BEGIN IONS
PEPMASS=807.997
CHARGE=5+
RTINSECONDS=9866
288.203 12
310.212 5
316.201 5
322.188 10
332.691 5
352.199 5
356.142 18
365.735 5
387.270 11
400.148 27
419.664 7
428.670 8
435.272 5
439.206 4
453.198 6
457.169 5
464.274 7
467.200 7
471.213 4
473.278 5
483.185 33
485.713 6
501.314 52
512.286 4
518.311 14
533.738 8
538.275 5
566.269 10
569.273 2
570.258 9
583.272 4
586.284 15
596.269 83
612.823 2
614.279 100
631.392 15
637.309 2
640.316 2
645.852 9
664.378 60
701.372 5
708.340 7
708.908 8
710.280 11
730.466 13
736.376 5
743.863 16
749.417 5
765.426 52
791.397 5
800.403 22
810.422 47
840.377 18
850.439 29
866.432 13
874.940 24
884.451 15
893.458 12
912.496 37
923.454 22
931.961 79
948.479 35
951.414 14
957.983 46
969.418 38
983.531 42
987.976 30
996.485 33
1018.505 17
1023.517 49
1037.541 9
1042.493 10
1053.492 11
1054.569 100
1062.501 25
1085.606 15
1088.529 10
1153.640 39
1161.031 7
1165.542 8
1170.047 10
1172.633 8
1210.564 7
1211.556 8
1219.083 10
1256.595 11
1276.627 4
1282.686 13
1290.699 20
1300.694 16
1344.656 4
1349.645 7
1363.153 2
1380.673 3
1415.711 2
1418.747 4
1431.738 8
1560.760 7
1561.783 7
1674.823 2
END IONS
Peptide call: MMHTIPEEPVLAHIVSQMENESNQHVAAFTYNVLR
Est. probability: 0.99
Could also be: none in contention
Modified residues: none
Molecular formula: C176H275N49O54S3
Monoisotopic mass: 4034.9441 Da
Explained intensity: 75%
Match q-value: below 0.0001
Measured neutral mass: 4034.949 Da
Residues whose order the peaks leave open: M1-H3, T4-I5, P6-E7, L11-A12, V15-S16, S22-N23, L34-R35
Peak assignments: {"1054.569": "y9", "614.279": "b5", "596.269": "b5-H2O", "931.961": "y16 2+", "664.378": "y5", "765.426": "y6", "501.314": "y4", "810.422": "y14 2+", "983.531": "y8", "1153.640": "y10", "969.418": "b8", "912.496": "y7", "948.479": "b17-H2O 2+", "483.185": "b4-H2O", "996.485": "y17 2+", "987.976": "y17-NH3 2+", "400.148": "b3", "874.940": "y15 2+", "800.403": "b14 2+", "923.454": "y16-NH3 2+", "1290.699": "y11", "356.142": "internal PEE", "840.377": "b7", "743.863": "b13 2+", "631.392": "internal PVLAHI", "586.284": "a5", "884.451": "b16-H2O 2+", "951.414": "b8-H2O", "518.311": "internal PVLAH", "866.432": "y15-NH3 2+", "893.458": "b16 2+", "288.203": "y2", "1053.492": "y18-NH3 2+", "387.270": "y3", "322.188": "internal LAH", "1219.083": "y21 2+", "645.852": "y11 2+", "1037.541": "y9-NH3", "533.738": "b9 2+", "1165.542": "b10", "1161.031": "y20-NH3 2+", "1349.645": "b12", "708.340": "y18 3+", "1210.564": "y21-NH3 2+", "467.200": "internal SNQH", "453.198": "internal PEEP", "352.199": "internal HTI", "791.397": "b14-H2O 2+", "310.212": "internal PVL", "332.691": "y5 2+", "701.372": "y12-NH3 2+", "435.272": "internal LAHI", "583.272": "b10 2+", "1418.747": "y12"}

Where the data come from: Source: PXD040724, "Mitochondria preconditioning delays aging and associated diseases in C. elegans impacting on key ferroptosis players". Sample species: Caenorhabditis elegans. Sample details: material: whole worms; extract: tryptic digest of worm lysate. Enzyme: trypsin. Which instrument? Q Exactive.